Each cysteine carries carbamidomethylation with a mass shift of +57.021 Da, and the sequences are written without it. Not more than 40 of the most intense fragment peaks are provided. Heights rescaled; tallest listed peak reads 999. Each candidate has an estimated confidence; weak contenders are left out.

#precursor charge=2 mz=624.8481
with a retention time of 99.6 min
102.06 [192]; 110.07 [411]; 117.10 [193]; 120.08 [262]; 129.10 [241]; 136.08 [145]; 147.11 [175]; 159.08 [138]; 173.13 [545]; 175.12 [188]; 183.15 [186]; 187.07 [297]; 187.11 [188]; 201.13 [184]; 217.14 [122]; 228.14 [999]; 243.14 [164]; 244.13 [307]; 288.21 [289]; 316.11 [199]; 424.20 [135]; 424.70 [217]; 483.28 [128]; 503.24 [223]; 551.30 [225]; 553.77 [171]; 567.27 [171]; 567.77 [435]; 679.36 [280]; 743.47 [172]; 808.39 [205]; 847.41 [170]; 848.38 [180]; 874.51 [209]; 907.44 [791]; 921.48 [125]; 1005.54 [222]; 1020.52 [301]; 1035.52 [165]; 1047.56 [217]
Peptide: SGVMMLQLLEK
ID confidence: 75%
Measured neutral mass: 1247.682 Da
Ion assignments: {"imm E": 102.06, "y_1-18": 129.10, "y_1": 147.11, "b_3": 244.13, "y_6": 743.47, "y_7": 874.51, "y_8": 1005.54}

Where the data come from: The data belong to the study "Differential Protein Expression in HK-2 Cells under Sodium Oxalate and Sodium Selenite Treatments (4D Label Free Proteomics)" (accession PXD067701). Biological source: Homo sapiens. Recorded for this sample: strain: HK-2; material: cells. enzyme=trypsin. Peptides were fragmented with HCD and the spectra were recorded on Q Exactive.